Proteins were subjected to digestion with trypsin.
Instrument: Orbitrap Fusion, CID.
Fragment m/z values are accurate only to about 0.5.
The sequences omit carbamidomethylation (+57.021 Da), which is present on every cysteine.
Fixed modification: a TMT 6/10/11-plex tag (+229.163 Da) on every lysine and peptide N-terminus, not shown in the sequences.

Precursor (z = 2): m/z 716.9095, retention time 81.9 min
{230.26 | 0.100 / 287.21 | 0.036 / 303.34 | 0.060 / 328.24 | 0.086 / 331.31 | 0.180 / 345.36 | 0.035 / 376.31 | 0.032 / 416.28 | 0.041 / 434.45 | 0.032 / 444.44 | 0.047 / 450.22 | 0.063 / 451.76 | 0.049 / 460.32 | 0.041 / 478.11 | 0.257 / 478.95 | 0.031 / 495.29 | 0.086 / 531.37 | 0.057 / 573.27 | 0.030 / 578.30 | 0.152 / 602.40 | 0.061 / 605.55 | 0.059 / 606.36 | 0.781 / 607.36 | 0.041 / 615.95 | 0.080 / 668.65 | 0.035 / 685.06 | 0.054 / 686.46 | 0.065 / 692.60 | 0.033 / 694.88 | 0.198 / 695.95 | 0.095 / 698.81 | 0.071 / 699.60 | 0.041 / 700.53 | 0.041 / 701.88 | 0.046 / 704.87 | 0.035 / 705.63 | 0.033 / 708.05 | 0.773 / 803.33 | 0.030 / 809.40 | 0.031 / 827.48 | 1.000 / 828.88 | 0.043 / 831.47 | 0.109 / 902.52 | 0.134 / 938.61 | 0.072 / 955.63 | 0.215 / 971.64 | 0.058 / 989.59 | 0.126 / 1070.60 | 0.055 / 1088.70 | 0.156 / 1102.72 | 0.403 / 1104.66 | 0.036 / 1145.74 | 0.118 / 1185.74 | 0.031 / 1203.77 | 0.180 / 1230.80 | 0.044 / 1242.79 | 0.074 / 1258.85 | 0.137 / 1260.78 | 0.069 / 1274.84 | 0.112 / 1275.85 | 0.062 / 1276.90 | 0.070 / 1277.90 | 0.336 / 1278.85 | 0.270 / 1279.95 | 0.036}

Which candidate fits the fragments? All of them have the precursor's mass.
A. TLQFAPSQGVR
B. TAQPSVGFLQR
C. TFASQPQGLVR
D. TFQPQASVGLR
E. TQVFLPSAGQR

(D)

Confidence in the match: 0.99
Ions assigned: 345.36: y3 | 444.44: y4 | 531.37: y5 | 602.40: y6 | 827.48: y8 | 955.63: y9 | 1102.72: y10 | 331.31: b1 | 606.36: b3 | 831.47: b5 | 902.52: b6 | 989.59: b7 | 1088.70: b8 | 1145.74: b9 | 1258.85: b10 | 328.24: y3-NH3 | 809.40: y8-H2O | 938.61: y9-NH3 | 460.32: b2-H2O | 686.46: b4-NH3 | 971.64: b7-H2O | 1070.60: b8-H2O | 303.34: a1 | 450.22: a2 | 578.30: a3 | 1230.80: a10 | 478.11: b2 or y9²⁺ | 708.05: parent-H2O²⁺ | 607.36: b3 13C